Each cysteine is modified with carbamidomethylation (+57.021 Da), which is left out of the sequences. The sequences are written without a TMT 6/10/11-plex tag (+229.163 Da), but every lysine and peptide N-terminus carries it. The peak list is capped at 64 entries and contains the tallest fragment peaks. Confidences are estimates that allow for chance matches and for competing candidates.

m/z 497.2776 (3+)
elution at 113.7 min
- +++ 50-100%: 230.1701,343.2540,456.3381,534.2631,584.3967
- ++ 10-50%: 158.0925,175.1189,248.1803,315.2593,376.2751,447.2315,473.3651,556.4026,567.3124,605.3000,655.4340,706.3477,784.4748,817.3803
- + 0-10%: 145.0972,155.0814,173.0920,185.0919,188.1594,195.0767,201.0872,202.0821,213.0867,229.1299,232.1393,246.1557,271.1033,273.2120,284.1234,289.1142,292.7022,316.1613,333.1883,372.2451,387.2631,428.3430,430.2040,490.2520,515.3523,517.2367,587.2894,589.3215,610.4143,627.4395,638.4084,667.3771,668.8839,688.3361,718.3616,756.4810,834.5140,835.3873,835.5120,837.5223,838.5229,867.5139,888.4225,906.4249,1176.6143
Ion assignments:
y(1) 175.1189
y(2) 246.1557
y(3) 333.1883
y(4) 447.2315
y(5) 534.2631
y(6) 605.3000
y(7) 706.3477
y(8) 835.3873
y(9) 906.4249
b(1) 343.2540
b(2) 456.3381
b(3) 584.3967
b(4) 655.4340
b(5) 784.4748
y(1)-NH3 158.0925
y(2)-NH3 229.1299
y(3)-NH3 316.1613
y(4)-NH3 430.2040
y(5)-NH3 517.2367
y(6)-H2O 587.2894
y(7)-H2O 688.3361
y(8)-H2O 817.3803
y(9)-H2O 888.4225
b(4)-NH3 638.4084
b(6)-H2O 867.5139
a(1) 315.2593
a(2) 428.3430
a(3) 556.4026
a(4) 627.4395
a(5) 756.4810
TA-CO internal 145.0972
TA-H2O internal 155.0814
TA internal 173.0920
AE internal 201.0872
SN internal 202.0821
SNS-H2O internal 271.1033
SNS internal 289.1142
intact tag 230.1701
First choice: LLQAETASNSAR
Reliability: secure, 99%
Molecular formula: C59[13C]4H109N18[15N]O22 | Mass error: +0.7 ppm | Backbone bonds with an ion: 11 of 11 | From protein: Nuclear mitotic apparatus protein 1 (NUMA1, Q14980) | Position in protein: 1271-1282 | Precursor neutral mass: 1488.811 Da | Order taken from the database: none

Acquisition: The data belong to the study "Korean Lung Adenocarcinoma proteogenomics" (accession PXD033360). Sample species: Homo sapiens. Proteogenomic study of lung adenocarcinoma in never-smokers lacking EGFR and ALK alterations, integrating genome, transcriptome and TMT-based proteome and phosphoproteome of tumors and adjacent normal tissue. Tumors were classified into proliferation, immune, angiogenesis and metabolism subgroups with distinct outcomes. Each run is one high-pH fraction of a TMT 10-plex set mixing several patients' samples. Sample conditions: material: lung tissue; clinical group: never-smoker lung adenocarcinoma without EGFR or ALK alteration; extract: tryptic peptides, high-pH reversed-phase fraction, global proteome; fraction: 22. Digested with trypsin. Note that the data were acquired on Q Exactive with HCD fragmentation.